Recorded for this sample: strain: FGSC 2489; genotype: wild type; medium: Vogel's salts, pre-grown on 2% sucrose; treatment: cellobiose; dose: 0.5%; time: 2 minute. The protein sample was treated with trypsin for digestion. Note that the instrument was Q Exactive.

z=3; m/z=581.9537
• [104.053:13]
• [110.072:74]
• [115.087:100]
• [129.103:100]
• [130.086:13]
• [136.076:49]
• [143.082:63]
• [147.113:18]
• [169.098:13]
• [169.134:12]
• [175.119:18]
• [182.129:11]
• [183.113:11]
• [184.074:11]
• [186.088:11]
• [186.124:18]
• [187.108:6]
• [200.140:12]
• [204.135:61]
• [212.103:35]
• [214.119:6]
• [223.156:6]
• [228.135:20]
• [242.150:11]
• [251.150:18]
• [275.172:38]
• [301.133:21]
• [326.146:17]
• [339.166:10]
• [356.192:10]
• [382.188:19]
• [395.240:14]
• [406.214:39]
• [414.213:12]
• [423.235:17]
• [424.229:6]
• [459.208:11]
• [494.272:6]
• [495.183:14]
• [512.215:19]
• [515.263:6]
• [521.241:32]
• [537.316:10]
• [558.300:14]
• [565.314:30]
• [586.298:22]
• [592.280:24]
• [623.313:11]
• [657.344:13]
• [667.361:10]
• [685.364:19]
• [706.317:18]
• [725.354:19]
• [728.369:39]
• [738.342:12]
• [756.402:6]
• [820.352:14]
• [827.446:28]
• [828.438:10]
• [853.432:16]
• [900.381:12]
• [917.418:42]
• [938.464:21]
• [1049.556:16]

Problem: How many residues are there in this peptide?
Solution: 17 amino acid residues.

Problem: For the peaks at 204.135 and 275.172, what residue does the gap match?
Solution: Observed difference: 71.037. Matching residue: alanine (A). Residue mass: 71.037.

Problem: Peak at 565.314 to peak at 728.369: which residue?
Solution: A difference of 163.055 is observed; it matches tyrosine (Y), residue mass 163.063.

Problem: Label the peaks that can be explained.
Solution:
- 147.113: y1
- 204.135: y2
- 275.172: y3
- 406.214: y4
- 521.241: y5
- 592.280: y6
- 706.317: y7
- 917.418: y9
- 459.208: y9^2+
- 143.082: b2
- 214.119: b3
- 565.314: b6
- 728.369: b7
- 827.446: b8
- 129.103: y1-H2O
- 130.086: y1-NH3
- 187.108: y2-NH3
- 900.381: y9-NH3
- 115.087: a2
- 186.124: a3
- 537.316: a6
- 186.088: int(NA)
- 212.103: int(PN)
- 223.156: int(LH-CO)
- 251.150: int(LH)
- 301.133: int(HY)
- 326.146: int(PNN)
- 414.213: int(LHY)
- 423.235: int(ATLH)
- 512.215: int(PNNAD)
- 515.263: int(TLHY)
- 104.053: Imm-M
- 110.072: Imm-H
- 136.076: Imm-Y

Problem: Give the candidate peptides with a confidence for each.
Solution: AAATLHYVPNNADMAGK, very strong, 99%

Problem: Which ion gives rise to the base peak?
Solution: m/z 115.087 is identified as a2, representing the first 2 residues (AA), charge 1+, minus CO.

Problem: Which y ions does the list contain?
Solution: y1, y2, y3, y4, y5, y6, y7 and y9.

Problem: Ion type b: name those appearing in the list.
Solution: b2, b3, b6, b7 and b8.